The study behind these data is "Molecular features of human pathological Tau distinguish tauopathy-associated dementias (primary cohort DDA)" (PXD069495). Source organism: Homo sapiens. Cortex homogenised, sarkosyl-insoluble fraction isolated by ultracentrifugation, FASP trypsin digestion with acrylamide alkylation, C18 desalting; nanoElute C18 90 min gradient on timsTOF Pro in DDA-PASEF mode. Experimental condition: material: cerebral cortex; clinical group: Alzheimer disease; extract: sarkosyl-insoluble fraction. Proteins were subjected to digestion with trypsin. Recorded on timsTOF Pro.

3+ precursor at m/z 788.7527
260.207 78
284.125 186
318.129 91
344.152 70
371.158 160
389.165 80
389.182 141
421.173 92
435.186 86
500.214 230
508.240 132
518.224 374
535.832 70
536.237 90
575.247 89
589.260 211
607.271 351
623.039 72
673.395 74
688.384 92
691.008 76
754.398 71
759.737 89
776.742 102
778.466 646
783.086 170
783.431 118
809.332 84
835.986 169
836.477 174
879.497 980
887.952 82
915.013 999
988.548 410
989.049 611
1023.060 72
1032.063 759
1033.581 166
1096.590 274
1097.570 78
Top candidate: ATESFASDPILYRPVAVALDTK, probability 90%
Bond coverage: 8 of 21; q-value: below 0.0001; Taxon: Homo sapiens; Specificity: one end was not made by the enzyme
Peak assignments:
915.013 y17²⁺
879.497 y16²⁺
1032.063 y19²⁺
778.466 y14²⁺
989.049 y18²⁺ 13C
988.548 y18²⁺
518.224 b5-H2O
607.271 b6
1096.590 y20²⁺
589.260 b6-H2O
284.125 b3-H2O
783.086 precursor-NH3³⁺
835.986 y15²⁺
371.158 b4-H2O
508.240 a5
421.173 int. FASD
318.129 int. TES
536.237 b5
435.186 int. ESFA
809.332 b8
389.165 b4
673.395 y12²⁺
1023.060 y19-H2O²⁺